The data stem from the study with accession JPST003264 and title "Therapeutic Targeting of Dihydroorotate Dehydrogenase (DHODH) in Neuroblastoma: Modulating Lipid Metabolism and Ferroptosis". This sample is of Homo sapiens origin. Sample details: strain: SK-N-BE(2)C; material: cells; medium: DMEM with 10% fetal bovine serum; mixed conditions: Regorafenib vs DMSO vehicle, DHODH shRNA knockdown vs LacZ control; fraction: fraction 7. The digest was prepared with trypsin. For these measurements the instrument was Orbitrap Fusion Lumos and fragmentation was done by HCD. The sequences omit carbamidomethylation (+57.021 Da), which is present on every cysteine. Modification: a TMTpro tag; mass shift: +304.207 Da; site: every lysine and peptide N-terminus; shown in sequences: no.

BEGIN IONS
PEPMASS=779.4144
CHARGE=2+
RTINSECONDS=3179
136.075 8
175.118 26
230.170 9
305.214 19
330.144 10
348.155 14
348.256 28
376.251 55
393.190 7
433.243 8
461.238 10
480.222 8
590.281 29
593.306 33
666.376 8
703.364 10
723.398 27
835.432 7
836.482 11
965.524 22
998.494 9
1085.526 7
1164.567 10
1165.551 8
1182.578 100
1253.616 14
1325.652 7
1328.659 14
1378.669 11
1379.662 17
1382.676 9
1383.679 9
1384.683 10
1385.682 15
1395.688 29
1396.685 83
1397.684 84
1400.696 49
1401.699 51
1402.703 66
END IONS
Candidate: APSYLEISSMR
Confidence in the match: secure
PTMs: only the fixed ones | Chemical formula: C62[13C]7H113N15[15N]2O21S | Bond coverage: 9 of 10 | Order not fixed by the main ion series: S9-M10
Fragment ions:
* 1182.58 = y(10)
* 376.25 = b(1)
* 593.31 = y(5)
* 590.28 = int PSYLE
* 348.26 = a(1)
* 723.40 = b(4)
* 175.12 = y(1)
* 965.52 = b(6)
* 305.21 = tag ion
* 348.16 = int PSY
* 836.48 = b(5)
* 1164.57 = y(10)-H2O
* 703.36 = int PSYLEI
* 461.24 = int PSYL
* 330.14 = int PSY-H2O
* 998.49 = y(8)
* 480.22 = y(4)
* 136.08 = imm. Y
* 1165.55 = y(10)-NH3
* 835.43 = y(7)
* 1085.53 = y(9)
* 393.19 = y(3)